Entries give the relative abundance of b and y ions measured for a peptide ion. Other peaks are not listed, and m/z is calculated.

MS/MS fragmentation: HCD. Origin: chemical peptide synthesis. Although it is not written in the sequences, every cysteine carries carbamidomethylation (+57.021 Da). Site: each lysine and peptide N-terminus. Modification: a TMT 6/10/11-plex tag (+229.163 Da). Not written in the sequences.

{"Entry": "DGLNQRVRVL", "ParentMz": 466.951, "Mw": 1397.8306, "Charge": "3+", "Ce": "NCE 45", "mz": [132.102,231.170,345.197,385.753,387.271,402.219,442.775,457.256,486.340,499.317,506.790,515.303,527.828,629.346,757.404], "intensity": [13,9,87,2,17,100,3,14,24,1,8,44,34,12,3], "assignment": ["y1","y2","b1","y6^2","y3","b2","y7^2","b6^2","y4","y8^2","b7^2","b3","y9^2","b4","b5"]}

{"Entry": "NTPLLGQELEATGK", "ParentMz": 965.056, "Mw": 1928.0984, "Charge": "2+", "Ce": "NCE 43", "mz": [344.213,376.276,433.297,445.261,534.345,542.314,605.382,655.398,734.425,768.482,825.503,847.509,953.562,976.551,1082.604,1104.610,1161.631,1195.688,1274.715,1324.731], "intensity": [100,21,34,63,25,4,24,33,11,11,5,7,5,3,5,1,4,1,2,1], "assignment": ["b1","y1","y2","b2","y3","b3","y4","b4","y5","b5","b6","y6","b7","y7","b8","y8","y9","b9","y10","b10"]}

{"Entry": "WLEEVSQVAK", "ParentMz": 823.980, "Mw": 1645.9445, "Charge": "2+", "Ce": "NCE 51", "mz": [376.276,416.250,447.313,529.334,546.381,658.376,761.472,787.419,886.487,973.519], "intensity": [26,100,21,40,6,53,3,36,5,3], "assignment": ["y1","b1","y2","b2","y3","b3","y5","b4","b5","b6"]}

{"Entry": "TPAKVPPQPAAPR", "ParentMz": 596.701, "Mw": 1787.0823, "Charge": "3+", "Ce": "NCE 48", "mz": [175.119,256.153,272.172,331.218,343.209,414.246,417.235,428.786,478.321,499.308,511.299,526.847,639.403,645.398,729.443,736.410,833.463,856.566,932.531,955.634], "intensity": [32,9,34,76,12,6,4,100,80,15,62,5,9,2,5,27,71,9,8,4], "assignment": ["y1","y5^2","y2","b1","y3","y4","y8^2","b4^2","b5^2","b3","y5","b6^2","b8^2","y10^2","y12^2","y7","y8","b4","y9","b5"]}

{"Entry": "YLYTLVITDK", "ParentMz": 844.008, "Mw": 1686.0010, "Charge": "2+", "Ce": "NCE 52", "mz": [376.276,393.234,491.303,506.318,592.350,669.381,705.434,770.429,883.513], "intensity": [22,100,4,42,4,22,2,12,1], "assignment": ["y1","b1","y2","b2","y3","b3","y4","b4","b5"]}

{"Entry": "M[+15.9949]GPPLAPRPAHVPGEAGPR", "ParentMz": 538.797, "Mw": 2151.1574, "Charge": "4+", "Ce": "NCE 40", "mz": [175.119,272.172,329.193,342.177,377.206,391.711,400.230,434.227,529.273,533.307,581.834,586.294,617.352,670.863,683.347,685.882,706.381,735.416,741.417,762.923,782.416,811.450,812.454,919.474,1087.564], "intensity": [12,3,9,35,6,1,37,21,16,6,2,70,42,3,100,29,3,3,4,2,4,3,8,2,3], "assignment": ["y1","y2","y3","y7^2","b1","y8^2","y4","b2","y5","b8^2","b9^2","y6","b10^2","y13^2","y7","b11^2","y14^2","b12^2","b5","y15^2","y8","y16^2","b6","y9","y11"]}

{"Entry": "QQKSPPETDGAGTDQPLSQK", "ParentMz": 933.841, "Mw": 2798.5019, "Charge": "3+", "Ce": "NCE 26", "mz": [358.229,376.276,401.255,422.276,465.285,465.792,486.287,504.334,514.319,591.366,601.833,627.366,637.351,665.862,677.890,704.450,735.404,763.914,799.433,801.503,827.944,878.468,929.562,930.577,935.473,935.981,978.989,1000.010,1044.589,1105.079,1148.595,1157.618,1202.658,1212.624,1221.647,1330.716], "intensity": [4,11,11,6,3,19,2,8,2,15,4,17,2,3,10,4,99,7,31,54,11,16,28,23,27,100,2,54,9,10,4,2,7,4,2,15], "assignment": ["b1","y1","y5^2","b3^2","y6^2","b4^2","b2","y2","b5^2","y3","y9^2","b7^2","y10^2","y11^2","b8^2","y4","b9^2","b10^2","b11^2","y5","b12^2","b13^2","y6","b4","y16^2","b14^2","y17^2","b15^2","y7","b17^2","b18^2","y18^2","y9","b19^2","y19^2","y11"]}

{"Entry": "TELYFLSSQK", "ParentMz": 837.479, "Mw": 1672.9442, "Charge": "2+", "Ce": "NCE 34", "mz": [331.218,376.276,460.260,504.334,573.345,591.366,678.398,736.408,791.482,883.476,938.551,996.560,1083.592,1101.614,1170.624,1214.698,1298.683,1343.741], "intensity": [34,74,100,30,83,58,83,80,66,67,64,40,22,40,4,21,8,11], "assignment": ["b1","y1","b2","y2","b3","y3","y4","b4","y5","b5","y6","b6","b7","y7","b8","y8","b9","y9"]}

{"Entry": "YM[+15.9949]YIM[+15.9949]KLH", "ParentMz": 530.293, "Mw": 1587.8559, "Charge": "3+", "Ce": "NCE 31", "mz": [156.077,269.161,313.713,387.231,393.234,443.773,540.269,626.419,660.858,703.332,717.401,773.454,816.416], "intensity": [100,20,7,8,5,4,25,15,45,28,64,12,10], "assignment": ["y1","y2","y3^2","y4^2","b1","y5^2","b2","y3","b6^2","b3","b7^2","y4","b4"]}

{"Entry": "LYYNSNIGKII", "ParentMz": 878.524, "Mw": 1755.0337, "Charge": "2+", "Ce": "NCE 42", "mz": [343.254,506.318,602.444,659.465,669.381,756.435,772.549,783.424,870.456,886.592,973.624,984.499,1087.667,1097.583,1154.604,1250.731,1413.794], "intensity": [100,58,9,33,19,11,9,17,12,5,6,23,3,7,5,4,2], "assignment": ["b1","b2","y3","y4","b3","b9^2","y5","b4","b5","y6","y7","b6","y8","b7","b8","y9","y10"]}

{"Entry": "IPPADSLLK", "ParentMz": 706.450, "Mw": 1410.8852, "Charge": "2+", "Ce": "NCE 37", "mz": [343.254,376.276,440.307,486.800,489.360,535.326,602.444,689.476,723.424,804.503,810.456,875.540,923.540,972.593,1036.624,1069.646], "intensity": [85,31,4,14,26,87,9,36,6,13,2,14,2,27,2,100], "assignment": ["b1","y1","b2","y7^2","y2","y8^2","y3","y4","b5","y5","b6","y6","b7","y7","b8","y8"]}